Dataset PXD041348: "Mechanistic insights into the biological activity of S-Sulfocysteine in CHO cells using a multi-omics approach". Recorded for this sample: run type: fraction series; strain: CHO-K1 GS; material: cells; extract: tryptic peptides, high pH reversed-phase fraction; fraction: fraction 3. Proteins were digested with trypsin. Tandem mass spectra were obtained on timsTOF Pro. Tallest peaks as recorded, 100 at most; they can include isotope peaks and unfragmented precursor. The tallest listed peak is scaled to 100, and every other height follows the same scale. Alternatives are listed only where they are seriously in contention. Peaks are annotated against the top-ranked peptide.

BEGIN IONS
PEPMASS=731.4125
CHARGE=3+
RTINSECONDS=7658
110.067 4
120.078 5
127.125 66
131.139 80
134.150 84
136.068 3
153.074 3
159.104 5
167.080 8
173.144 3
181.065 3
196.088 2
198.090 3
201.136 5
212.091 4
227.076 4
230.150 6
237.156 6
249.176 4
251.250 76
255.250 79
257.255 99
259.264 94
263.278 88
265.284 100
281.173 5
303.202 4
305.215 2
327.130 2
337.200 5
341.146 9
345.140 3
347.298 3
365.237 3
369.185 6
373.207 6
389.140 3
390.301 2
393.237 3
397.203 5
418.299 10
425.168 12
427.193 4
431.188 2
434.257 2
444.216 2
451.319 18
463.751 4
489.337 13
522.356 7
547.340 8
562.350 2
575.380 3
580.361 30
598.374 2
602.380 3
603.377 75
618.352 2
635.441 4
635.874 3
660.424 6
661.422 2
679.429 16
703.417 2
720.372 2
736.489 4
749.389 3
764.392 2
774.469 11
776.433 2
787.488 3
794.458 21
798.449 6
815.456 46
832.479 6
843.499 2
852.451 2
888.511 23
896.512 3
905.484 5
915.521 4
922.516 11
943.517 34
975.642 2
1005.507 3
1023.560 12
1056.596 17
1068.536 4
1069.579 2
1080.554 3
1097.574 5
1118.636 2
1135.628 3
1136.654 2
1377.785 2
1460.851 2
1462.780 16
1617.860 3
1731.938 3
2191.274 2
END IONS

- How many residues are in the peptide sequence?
  Residues: 14.

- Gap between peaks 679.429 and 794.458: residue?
  With a residue mass of 115.027, aspartate (D) matches the gap of 115.029.

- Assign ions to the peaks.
  127.125 tag reporter, 131.139 tag reporter, 134.150 tag reporter, 305.215 intact tag, 327.130 internal-NPD, 341.146 internal-PDQ, 345.140 internal-TQD, 390.301 a1, 418.299 b1, 451.319 y1, 489.337 b2, 562.350 y2-H2O, 575.380 a3, 580.361 y2, 603.377 b3, 661.422 y3-H2O, 679.429 y3, 794.458 y4, 815.456 b5, 852.451 y12 2+, 905.484 y5-NH3, 915.521 a6, 922.516 y5, 943.517 b6, 1023.560 y6, 1056.596 b7, 1118.636 y7-H2O, 1136.654 y7, 1377.785 y9

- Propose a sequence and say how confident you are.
  [+304.2071]-IANPDQLLTQDVEK[+304.2071]
Confidence in the match: 90%
Could also be: none

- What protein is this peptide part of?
  ATP-binding cassette sub-family D member 3 (Abcd3, A0A8C2MV85), residues 182 to 195 (not unique: other genes encoding it, 1).